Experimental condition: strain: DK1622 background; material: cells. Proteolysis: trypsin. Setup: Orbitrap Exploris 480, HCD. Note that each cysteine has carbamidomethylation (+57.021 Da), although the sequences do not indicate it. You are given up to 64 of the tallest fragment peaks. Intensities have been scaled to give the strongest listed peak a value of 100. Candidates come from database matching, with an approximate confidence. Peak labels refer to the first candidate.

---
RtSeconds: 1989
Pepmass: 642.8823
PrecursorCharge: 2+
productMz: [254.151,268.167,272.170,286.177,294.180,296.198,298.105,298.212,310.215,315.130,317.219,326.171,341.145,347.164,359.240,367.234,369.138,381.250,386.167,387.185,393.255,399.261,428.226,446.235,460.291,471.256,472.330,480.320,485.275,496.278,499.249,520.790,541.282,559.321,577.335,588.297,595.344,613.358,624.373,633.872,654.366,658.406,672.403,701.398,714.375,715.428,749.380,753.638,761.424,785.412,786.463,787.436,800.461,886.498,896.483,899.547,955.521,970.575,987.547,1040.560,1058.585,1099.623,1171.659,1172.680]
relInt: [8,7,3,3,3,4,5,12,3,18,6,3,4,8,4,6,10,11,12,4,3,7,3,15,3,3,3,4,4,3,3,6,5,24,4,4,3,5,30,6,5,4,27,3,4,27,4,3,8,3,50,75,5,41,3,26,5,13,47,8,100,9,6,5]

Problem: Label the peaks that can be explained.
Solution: y3 = 347.164 | y4 = 446.235 | y5 = 559.321 | y6 = 672.403 | y7 = 787.436 | y8 = 886.498 | y9 = 987.547 | y10 = 1058.585 | y11 = 1171.659 | b3 = 298.212 | b4 = 399.261 | b6 = 613.358 | y4-H2O = 428.226 | y9-H2O++ = 485.275 | y10-H2O = 1040.560 | y10-H2O++ = 520.790 | y11-H2O++ = 577.335 | b4-H2O = 381.250 | b5-H2O = 480.320 | b6-H2O = 595.344 | precursor-H2O++ = 633.872 | internal-LAT-H2O = 268.167 | internal-LAT = 286.177 | internal-ATVD = 387.185

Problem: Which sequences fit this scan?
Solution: LLATVDLLVDGR
Confidence in the match: confident

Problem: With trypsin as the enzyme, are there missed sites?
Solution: No missed cleavages.

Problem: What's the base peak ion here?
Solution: The ion at m/z 1058.585 is y10, corresponding to the last 10 residues (ATVDLLVDGR), charge 1+.

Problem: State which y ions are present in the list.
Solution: y3, y4, y5, y6, y7, y8, y9, y10 and y11.